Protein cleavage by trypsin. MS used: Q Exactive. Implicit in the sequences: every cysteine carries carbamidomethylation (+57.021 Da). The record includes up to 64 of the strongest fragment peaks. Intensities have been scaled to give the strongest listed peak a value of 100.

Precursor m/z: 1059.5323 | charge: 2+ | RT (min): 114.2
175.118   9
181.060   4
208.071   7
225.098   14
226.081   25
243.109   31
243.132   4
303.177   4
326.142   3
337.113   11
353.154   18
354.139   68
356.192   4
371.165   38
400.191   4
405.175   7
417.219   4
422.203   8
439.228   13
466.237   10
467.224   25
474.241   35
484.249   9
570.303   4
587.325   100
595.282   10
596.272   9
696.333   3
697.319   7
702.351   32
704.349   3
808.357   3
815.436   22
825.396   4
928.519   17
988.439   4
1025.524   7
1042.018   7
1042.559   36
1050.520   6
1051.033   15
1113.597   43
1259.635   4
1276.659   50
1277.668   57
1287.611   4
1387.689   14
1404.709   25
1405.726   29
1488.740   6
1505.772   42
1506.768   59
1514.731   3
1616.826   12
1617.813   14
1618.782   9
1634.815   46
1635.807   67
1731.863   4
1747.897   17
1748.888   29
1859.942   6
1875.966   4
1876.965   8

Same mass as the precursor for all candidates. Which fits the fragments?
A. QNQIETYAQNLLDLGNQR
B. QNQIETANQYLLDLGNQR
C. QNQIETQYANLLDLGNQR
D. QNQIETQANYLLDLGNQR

C
Matched b and y ions: 17 for A, 16 for B, 19 for C and 17 for D.

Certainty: 99%
Fragment annotation:
175.118 y1
303.177 y2
417.219 y3
474.241 y4
587.325 y5
702.351 y6
815.436 y7
928.519 y8
1042.559 y9
1113.597 y10
1276.659 y11
1404.709 y12
1505.772 y13
1634.815 y14
1747.897 y15
1875.966 y16
243.109 b2
371.165 b3
484.249 b4
400.191 y3-NH3
570.303 y5-NH3
1025.524 y9-NH3
1259.635 y11-NH3
1387.689 y12-NH3
1488.740 y13-NH3
225.098 b2-H2O
226.081 b2-NH3
353.154 b3-H2O
354.139 b3-NH3
466.237 b4-H2O
467.224 b4-NH3
595.282 b5-H2O
596.272 b5-NH3
696.333 b6-H2O
697.319 b6-NH3
988.439 b8-NH3
1050.520 precursor-H2O++
243.132 internal IE
356.192 internal NQI
1277.668 y11 13C
1506.768 y13 13C
1635.807 y14 13C
1748.888 y15 13C
1876.965 y16 13C